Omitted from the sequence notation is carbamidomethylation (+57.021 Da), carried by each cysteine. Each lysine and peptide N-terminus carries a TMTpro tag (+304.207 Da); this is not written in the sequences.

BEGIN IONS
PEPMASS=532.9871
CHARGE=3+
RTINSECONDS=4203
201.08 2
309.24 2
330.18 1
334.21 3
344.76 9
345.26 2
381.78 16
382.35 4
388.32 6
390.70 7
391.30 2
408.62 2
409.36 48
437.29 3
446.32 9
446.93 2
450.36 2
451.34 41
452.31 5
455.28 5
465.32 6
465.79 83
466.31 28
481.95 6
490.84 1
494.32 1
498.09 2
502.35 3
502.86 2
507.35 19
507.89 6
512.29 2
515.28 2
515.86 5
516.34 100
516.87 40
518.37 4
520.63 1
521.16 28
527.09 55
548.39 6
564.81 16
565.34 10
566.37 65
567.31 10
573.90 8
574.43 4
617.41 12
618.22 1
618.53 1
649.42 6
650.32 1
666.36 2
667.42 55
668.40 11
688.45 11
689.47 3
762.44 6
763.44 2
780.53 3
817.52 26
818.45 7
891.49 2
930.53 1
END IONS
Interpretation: AAAVAELTDK [0.99]
Theoretical neutral mass: 1595.9380 Da | Precursor mass error: +0.9 ppm | Share of listed intensity explained: 76% | Source protein: Large ribosomal subunit protein uL10 (rplJ, A0A291QDV6) | Taxon: Streptomyces formicae | Measured neutral mass: 1595.939 Da | Order not shown by the fragments: A1-A3
Peak labels: 334.21: y3++ | 344.76: b5++ | 409.36: b6++ | 446.32: y5-H2O++ | 451.34: y1 | 452.31: y1 13C | 455.28: y5++ | 465.79: b7++ | 481.95: y6-H2O++ | 507.35: b8-H2O++ | 516.34: b8++ | 518.37: b3 | 527.09: p-H2O+++ | 548.39: y2-H2O | 564.81: b9-H2O++ | 566.37: y2 | 567.31: y2 13C | 573.90: b9++ | 617.41: b4 | 618.22: b4 13C | 649.42: y3-H2O | 650.32: y3-H2O 13C | 667.42: y3 | 668.40: y3 13C | 688.45: b5 | 689.47: b5 13C | 762.44: y4-H2O | 763.44: y4-H2O 13C | 780.53: y4 | 817.52: b6 | 818.45: b6 13C | 930.53: b7

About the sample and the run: The sample derives from Streptomyces formicae. Recorded for this sample: material: whole-cell biomass; medium: SFM agar; time: 5 days growth. Enzymatic digestion was performed using trypsin. MS instrument: Orbitrap Eclipse | fragmentation: CID. Fragment masses are of low resolution, good to about 0.5 m/z.